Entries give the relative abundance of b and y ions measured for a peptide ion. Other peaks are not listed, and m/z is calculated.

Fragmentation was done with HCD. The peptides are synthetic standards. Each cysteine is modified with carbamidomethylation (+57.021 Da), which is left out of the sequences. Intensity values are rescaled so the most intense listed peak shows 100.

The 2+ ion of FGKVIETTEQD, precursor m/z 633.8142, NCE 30
(262.10,100) <y2>
(545.34,66) <b5>
(432.26,52) <b4>
(674.39,44) <b6>
(1005.53,38) <b9>
(876.48,36) <b8>
(775.43,34) <b7>
(333.19,27) <b3>
(134.04,13) <y1>
(391.15,11) <y3>
(503.27,11) <b9^2>
(593.24,11) <y5>
(492.19,10) <y4>
(567.30,5) <b10^2>
(388.22,4) <b7^2>
(438.74,4) <b8^2>
(205.10,3) <b2>
(1119.55,3) <y10>

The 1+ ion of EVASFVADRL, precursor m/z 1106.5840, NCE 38
(288.20,100) <y2>
(975.49,48) <b9>
(229.12,36) <b2>
(387.19,28) <b4>
(300.16,24) <b3>
(534.26,13) <b5>
(977.54,10) <y9>
(573.34,9) <y5>
(474.27,7) <y4>
(403.23,5) <y3>
(704.36,5) <b7>
(720.40,5) <y6>

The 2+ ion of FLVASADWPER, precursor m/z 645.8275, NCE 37
(587.29,100) <y4>
(261.16,65) <b2>
(931.43,56) <y8>
(1030.50,43) <y9>
(860.39,33) <y7>
(401.21,24) <y3>
(175.12,18) <y1>
(702.32,10) <y5>
(773.36,10) <y6>
(360.23,6) <b3>
(1143.58,3) <y10>
(304.16,2) <y2>

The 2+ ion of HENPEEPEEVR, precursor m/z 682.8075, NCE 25
(267.11,100) <b2>
(1098.51,95) <y9>
(984.46,90) <y8>
(381.15,55) <b3>
(629.33,32) <y5>
(1227.55,26) <y10>
(274.19,23) <y2>
(736.29,19) <b6>
(1091.43,14) <b9>
(492.74,13) <y8^2>
(758.37,13) <y6>
(175.12,5) <y1>

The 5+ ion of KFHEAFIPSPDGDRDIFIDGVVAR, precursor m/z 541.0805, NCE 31
(345.22,100) <y3>
(616.34,73) <y6>
(501.31,61) <y5>
(873.46,51) <b7>
(437.23,39) <b7^2>
(760.38,32) <b6>
(246.16,26) <y2>
(175.12,24) <y1>
(913.45,19) <b16^2>
(822.92,18) <y15^2>
(774.39,17) <y14^2>
(380.69,15) <b6^2>
(529.28,11) <b9^2>
(716.88,11) <y13^2>
(986.98,11) <b17^2>
(444.29,10) <y4>
(548.95,10) <y15^3>
(856.90,8) <b15^2>
(1057.55,8) <b9>
(485.76,7) <b8^2>
(613.31,7) <b5>
(729.43,7) <y7>
(173.12,5) <y3^2>
(542.27,5) <b4>
(858.43,4) <y23^3>
(222.65,3) <y4^2>
(413.23,3) <b3>
(609.30,3) <b16^3>
(914.96,3) <y17^2>
(307.16,2) <b5^2>
(630.86,2) <y11^2>
(658.32,2) <b17^3>
(876.49,2) <y8>
(1043.52,2) <b18^2>
(308.67,1) <y6^2>
(571.61,1) <b15^3>
(688.37,1) <y12^2>
(721.34,1) <b13^2>
(1129.55,1) <b20^2>

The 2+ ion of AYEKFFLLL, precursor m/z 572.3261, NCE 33
(899.47,100) <b7>
(132.10,79) <y1>
(786.38,72) <b6>
(245.19,63) <y2>
(235.11,32) <b2>
(639.31,27) <b5>
(492.25,15) <b4>
(364.15,13) <b3>
(909.54,12) <y7>
(1012.55,12) <b8>
(780.50,6) <y6>
(505.34,1) <y4>

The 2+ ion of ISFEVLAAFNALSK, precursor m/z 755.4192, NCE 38
(821.45,100) <y8>
(934.54,87) <y9>
(750.41,69) <y7>
(679.38,56) <y6>
(201.12,54) <b2>
(234.14,53) <y2>
(532.31,51) <y5>
(418.27,45) <y4>
(347.23,40) <y3>
(477.23,39) <b4>
(1033.60,31) <y10>
(576.30,17) <b5>
(147.11,14) <y1>
(348.19,14) <b3>
(1162.65,11) <y11>
(411.23,5) <y8^2>
(1396.75,5) <y13>
(1309.72,3) <y12>

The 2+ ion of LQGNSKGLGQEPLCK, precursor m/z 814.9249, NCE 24
(517.28,100) <y4>
(694.35,77) <y13^2>
(1112.57,68) <b11>
(1001.51,54) <y9>
(831.40,43) <y7>
(307.14,30) <y2>
(758.38,29) <y14^2>
(798.45,29) <b8>
(628.34,28) <b6>
(242.15,22) <b2>
(983.53,20) <b10>
(1387.70,20) <y13>
(741.87,19) <b14^2>
(1322.71,17) <b13>
(646.32,14) <y5>
(1216.64,12) <y11>
(685.36,10) <b7>
(944.49,10) <y8>
(1129.60,9) <y10>
(413.21,6) <b4>
(500.25,6) <b5>
(147.11,4) <y1>
(299.17,3) <b3>
(665.84,3) <y12^2>
(855.47,3) <b9>

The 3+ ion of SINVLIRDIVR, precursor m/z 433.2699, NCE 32
(549.34,100) <y9^2>
(175.12,11) <y1>
(492.32,11) <y8^2>
(442.79,9) <y7^2>
(387.27,8) <y3>
(201.12,6) <b2>
(386.25,3) <y6^2>
(502.30,3) <y4>
(605.89,3) <y10^2>
(315.17,2) <b3>
(329.70,1) <y5^2>